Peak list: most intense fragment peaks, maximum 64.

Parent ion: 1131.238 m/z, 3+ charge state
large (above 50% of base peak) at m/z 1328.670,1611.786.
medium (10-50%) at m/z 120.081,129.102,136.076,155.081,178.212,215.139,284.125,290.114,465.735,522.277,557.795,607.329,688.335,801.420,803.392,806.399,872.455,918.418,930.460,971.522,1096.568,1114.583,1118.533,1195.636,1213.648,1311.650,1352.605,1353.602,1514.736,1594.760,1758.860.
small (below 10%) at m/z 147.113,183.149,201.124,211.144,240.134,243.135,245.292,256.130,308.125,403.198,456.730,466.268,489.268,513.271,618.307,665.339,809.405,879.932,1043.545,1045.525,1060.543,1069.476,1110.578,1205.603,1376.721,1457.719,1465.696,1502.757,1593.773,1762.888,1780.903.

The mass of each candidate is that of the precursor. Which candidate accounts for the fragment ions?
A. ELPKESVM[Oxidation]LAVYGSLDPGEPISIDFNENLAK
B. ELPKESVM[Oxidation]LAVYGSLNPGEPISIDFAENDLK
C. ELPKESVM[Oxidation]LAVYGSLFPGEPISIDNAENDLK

Choose C, ELPKESVM[Oxidation]LAVYGSLFPGEPISIDNAENDLK. Matched b and y ions stand at 14 for A, 15 for B and 23 for C.

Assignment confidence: 99%
Matched peaks:
- immonium F, 120.08
- y_1-H2O, 129.10
- immonium Y, 136.08
- y_1, 147.11
- int. PG, 155.08
- int. LP-CO, 183.15
- int. SL, 201.12
- int. LP, 211.14
- a_2, 215.14
- b_2, 243.14
- int. PGE, 284.13
- int. YGS-H2O, 290.11
- int. YGS, 308.13
- b_8-H2O 2+, 456.73
- b_8 2+, 465.74
- y_4, 489.27
- b_9-H2O 2+, 513.27
- b_9 2+, 522.28
- b_10 2+, 557.80
- b_11 2+, 607.33
- y_5, 618.31
- int. PKESVM[Oxidation], 688.34
- y_7, 803.39
- y_15 2+, 806.40
- y_16 2+, 879.93
- y_8, 918.42
- b_8, 930.46
- b_9, 1043.55
- b_10-H2O, 1096.57
- b_10, 1114.58
- y_10, 1118.53
- b_11-H2O, 1195.64
- b_11, 1213.65
- y_12-NH3, 1311.65
- y_12, 1328.67
- b_12, 1376.72
- y_13, 1457.72
- b_14-H2O, 1502.76
- y_14, 1514.74
- y_15-H2O, 1593.77
- y_15-NH3, 1594.76
- y_15, 1611.79
- y_16, 1758.86